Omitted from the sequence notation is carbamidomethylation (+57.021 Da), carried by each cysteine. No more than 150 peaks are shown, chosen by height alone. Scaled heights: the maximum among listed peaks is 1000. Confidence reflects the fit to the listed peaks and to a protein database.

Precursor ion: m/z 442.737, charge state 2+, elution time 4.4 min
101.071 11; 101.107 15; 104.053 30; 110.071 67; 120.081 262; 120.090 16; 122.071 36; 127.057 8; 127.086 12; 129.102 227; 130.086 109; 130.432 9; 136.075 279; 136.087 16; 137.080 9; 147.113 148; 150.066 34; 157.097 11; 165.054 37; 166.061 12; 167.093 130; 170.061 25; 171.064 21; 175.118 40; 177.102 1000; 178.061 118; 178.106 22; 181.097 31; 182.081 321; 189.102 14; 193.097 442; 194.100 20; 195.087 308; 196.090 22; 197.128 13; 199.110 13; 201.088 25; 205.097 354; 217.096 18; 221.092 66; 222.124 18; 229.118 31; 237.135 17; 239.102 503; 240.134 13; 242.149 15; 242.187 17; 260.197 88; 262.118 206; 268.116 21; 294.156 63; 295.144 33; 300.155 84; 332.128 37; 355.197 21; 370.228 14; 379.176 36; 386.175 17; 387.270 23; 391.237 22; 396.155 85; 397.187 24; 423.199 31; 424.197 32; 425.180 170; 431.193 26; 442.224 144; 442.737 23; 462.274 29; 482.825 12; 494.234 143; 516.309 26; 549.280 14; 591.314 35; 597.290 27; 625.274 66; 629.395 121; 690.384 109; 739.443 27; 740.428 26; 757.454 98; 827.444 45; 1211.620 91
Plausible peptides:
#1 GHVEAMLK (very high, 99%)
PTMs: none; Calculated monoisotopic mass: 883.4586 Da; Matched intensity: 27%; Backbone bonds with an ion: 7 of 7; Order not fixed by the main ion series: none
Fragment annotation:
m/z 101.107: imm. K
m/z 104.053: imm. M
m/z 110.071: imm. H
m/z 129.102: y1-H2O
m/z 130.086: y1-NH3
m/z 147.113: y1
m/z 167.093: a2
m/z 195.087: b2
m/z 196.090: b2 iso1
m/z 242.187: y2-H2O
m/z 260.197: y2
m/z 294.156: b3
m/z 300.155: int(VEA)
m/z 332.128: int(EAM)
m/z 391.237: y3
m/z 423.199: b4
m/z 431.193: int(VEAM)
m/z 442.737: precursor(2+)
m/z 462.274: y4
m/z 494.234: b5
m/z 591.314: y5
m/z 625.274: b6
m/z 690.384: y6
m/z 827.444: y7

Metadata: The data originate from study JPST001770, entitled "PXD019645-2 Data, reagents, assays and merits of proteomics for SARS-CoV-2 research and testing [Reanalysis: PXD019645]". Digestion of the proteins employed trypsin. Measured on Orbitrap Fusion Lumos.